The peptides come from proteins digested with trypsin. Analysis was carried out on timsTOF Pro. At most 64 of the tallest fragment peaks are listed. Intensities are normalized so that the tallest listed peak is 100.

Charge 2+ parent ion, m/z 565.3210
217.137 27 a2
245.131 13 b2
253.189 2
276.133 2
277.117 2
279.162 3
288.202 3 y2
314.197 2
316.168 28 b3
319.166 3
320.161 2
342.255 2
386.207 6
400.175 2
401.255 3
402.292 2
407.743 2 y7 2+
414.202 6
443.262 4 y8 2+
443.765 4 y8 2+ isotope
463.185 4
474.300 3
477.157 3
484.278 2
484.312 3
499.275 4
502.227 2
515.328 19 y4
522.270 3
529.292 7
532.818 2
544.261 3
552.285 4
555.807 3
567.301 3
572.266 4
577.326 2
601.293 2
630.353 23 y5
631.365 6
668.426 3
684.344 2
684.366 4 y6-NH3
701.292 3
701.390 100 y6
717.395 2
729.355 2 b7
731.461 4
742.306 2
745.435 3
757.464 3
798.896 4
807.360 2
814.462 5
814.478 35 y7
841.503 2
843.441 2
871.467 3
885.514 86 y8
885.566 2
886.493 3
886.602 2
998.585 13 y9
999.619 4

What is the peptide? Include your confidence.
MLALADNILR 0.99

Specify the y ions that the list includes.
y2, y4, y5, y6, y7, y8 and y9.